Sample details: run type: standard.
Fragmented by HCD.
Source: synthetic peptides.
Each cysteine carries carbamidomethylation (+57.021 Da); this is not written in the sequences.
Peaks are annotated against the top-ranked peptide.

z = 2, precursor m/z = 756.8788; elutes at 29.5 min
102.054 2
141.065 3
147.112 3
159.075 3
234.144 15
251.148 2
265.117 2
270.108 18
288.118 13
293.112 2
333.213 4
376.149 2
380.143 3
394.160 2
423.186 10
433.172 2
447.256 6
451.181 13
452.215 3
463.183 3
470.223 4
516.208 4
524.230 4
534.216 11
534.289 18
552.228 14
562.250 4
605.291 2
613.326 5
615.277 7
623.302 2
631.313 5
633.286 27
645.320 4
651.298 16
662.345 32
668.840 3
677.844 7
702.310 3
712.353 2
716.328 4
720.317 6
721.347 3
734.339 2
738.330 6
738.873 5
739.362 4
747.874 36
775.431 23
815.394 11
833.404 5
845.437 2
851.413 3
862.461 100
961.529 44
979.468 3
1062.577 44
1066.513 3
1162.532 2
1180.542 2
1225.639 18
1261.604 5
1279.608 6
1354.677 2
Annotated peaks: 102.05 = imm E, 141.07 = b2-H2O, 147.11 = y1, 159.08 = b2, 234.14 = y2, 265.12 = int YT, 270.11 = b3-H2O, 288.12 = b3, 293.11 = int EY, 333.21 = y3, 376.15 = int EYT-H2O, 380.14 = int SEY, 394.16 = int EYT, 423.19 = a4, 433.17 = b4-H2O, 447.26 = y4, 451.18 = b4, 524.23 = a5, 534.22 = b5-H2O, 534.29 = y5, 552.23 = b5, 613.33 = y11 2+, 623.30 = a6, 633.29 = b6-H2O, 645.32 = y6-NH3, 651.30 = b6, 662.35 = y6, 668.84 = y12-H2O 2+, 677.84 = y12 2+, 712.35 = y13-H2O 2+, 720.32 = b7-H2O, 738.33 = b7, 747.87 = parent-H2O 2+, 775.43 = y7, 833.40 = b8-H2O, 845.44 = y8-NH3, 851.41 = b8, 862.46 = y8, 961.53 = y9, 979.47 = b9, 1062.58 = y10, 1162.53 = b11-H2O, 1180.54 = b11, 1225.64 = y11, 1261.60 = b12-H2O, 1279.61 = b12, 1354.68 = y12
Rank 1: ASEYTVSIQSNVSK
How sure: almost certain
Modified residues: none; Error: -2.4 ppm; Share of listed intensity explained: 89%; Backbone bonds with an ion: 12 of 13; Observed mass: 1511.743 Da; Order not fixed by the main ion series: A1-S2